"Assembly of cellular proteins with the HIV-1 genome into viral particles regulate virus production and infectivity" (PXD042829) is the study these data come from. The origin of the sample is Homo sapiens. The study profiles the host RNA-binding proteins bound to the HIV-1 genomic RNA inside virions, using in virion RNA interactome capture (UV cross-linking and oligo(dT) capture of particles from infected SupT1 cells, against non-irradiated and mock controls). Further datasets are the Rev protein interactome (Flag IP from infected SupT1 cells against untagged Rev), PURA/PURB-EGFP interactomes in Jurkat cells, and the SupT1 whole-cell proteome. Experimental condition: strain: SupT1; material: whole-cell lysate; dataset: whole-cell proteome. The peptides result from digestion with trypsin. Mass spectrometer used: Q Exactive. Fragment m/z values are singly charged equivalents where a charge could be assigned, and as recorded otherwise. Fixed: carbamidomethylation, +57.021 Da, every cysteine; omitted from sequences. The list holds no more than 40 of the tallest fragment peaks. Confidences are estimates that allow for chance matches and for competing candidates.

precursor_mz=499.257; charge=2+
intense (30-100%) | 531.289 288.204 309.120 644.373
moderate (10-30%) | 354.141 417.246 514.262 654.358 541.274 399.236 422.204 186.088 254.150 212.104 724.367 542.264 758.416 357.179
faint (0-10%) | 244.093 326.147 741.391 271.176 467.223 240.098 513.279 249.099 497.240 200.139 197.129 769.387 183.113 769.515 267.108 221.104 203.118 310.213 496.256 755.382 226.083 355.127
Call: (pyro)-QGANINEIR (almost certain)
Monoisotopic mass: 996.4989 Da
Explained intensity: 68%
Cleavages seen: 5 of 8
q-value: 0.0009
Taxon: Homo sapiens
Measured neutral mass: 996.499 Da
Order not fixed by the main ion series: Q1-A3, I8-R9
Fragment annotation: int AN 186.088 | a3 212.104 | int NE-H2O 226.083 | b3 240.098 | int NE 244.093 | y2-NH3 271.176 | y2 288.204 | a4 326.147 | b4 354.141 | int INE 357.179 | y3-H2O 399.236 | y3 417.246 | b5 467.223 | y4-H2O 513.279 | y4-NH3 514.262 | y4 531.289 | y5 644.373 | y6-NH3 741.391 | y6 758.416